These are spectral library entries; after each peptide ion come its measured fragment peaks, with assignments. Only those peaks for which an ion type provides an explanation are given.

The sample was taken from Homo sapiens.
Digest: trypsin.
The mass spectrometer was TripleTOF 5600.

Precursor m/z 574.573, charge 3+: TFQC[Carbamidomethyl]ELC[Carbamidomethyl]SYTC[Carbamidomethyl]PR
84.043, 27 (imm(E-H2O)); 86.097, 60 (imm(L/I));
136.075, 26 (imm(Y)); 221.128, 25 (a2+);
272.172, 28 (y2+); 432.203, 30 (y3+);
533.249, 65 (y4+); 537.217, 21 (b4+);
666.253, 25 (b5+); 696.302, 33 (y5+);
761.327, 20 (b6-H2O+); 779.337, 20 (b6+);
783.351, 100 (y6+); 943.389, 27 (y7+)
Match confidence: 0.99

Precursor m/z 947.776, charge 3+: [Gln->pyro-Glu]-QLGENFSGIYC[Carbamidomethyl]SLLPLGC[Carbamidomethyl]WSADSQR
86.097, 16 (imm(L/I)); 136.075, 9 (imm(Y));
183.148, 13 (int(LP-CO)); 187.071, 15 (int(GE));
211.144, 11 (int(LP)); 244.091, 8 (int(EN));
390.209, 31 (y3+); 428.193, 10 (int(PLGC[Carbamidomethyl]));
474.241, 8 (int(C[Carbamidomethyl]SLL)); 505.233, 8 (y4+);
508.209, 10 (b5-NH3+); 525.221, 21 (b5+);
576.278, 15 (y5+); 638.795, 14 (y11++);
654.282, 16 (b6-H2O+); 663.297, 29 (y6+);
672.308, 67 (b6+); 741.324, 10 (b7-H2O+);
759.335, 13 (b7+); 798.337, 16 (b8-H2O+);
816.364, 18 (b8+); 849.381, 9 (y7+);
912.418, 10 (b9-NH3+); 929.433, 21 (b9+);
1066.424, 22 (y9+); 1092.505, 10 (b10+);
1258.582, 8 (y11-H2O+); 1259.554, 12 (y11-NH3+);
1276.559, 100 (y11+); 1389.660, 24 (y12+)
Match confidence: 0.99